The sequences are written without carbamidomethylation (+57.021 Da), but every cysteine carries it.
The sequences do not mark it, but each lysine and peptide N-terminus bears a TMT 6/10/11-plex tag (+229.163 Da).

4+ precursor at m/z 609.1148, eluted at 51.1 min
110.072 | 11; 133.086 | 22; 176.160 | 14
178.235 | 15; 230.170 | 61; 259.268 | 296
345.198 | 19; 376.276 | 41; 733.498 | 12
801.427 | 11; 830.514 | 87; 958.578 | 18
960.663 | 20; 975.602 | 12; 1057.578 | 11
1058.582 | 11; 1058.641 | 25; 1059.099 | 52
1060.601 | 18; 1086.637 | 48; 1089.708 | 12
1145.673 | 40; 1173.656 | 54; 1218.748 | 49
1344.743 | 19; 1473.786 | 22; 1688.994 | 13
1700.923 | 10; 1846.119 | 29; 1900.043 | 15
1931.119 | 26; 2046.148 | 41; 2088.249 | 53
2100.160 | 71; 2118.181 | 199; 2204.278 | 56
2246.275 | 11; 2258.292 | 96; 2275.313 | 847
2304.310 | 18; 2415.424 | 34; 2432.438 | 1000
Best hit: DLEGKVDEEQVKK
Est. probability: 0.90
PTMs: only the fixed ones
Chemical formula: C96[13C]16H189N21[15N]4O33
Calculated mass: 2432.4298 Da
Mass error: +0.1 ppm
Matched intensity: 8%
Cleavages seen: 7 of 12
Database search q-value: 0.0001
Taxon: Bacillus subtilis
What each peak is: whole tag = 230.170, y6 = 1218.748, y1 = 376.276, b9 = 1473.786, y4 = 960.663, b1 = 345.198, b8 = 1344.743, y5 = 1089.708, b10^2 = 801.427, b11 = 1700.923

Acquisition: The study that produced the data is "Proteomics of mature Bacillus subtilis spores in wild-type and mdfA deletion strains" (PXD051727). The sample comes from Bacillus subtilis PY79. Experimental condition: strain: PY79; material: mature spores; extract: high pH reversed-phase peptide fraction; fraction: 3. Proteins were digested with trypsin. Measured on Orbitrap Fusion.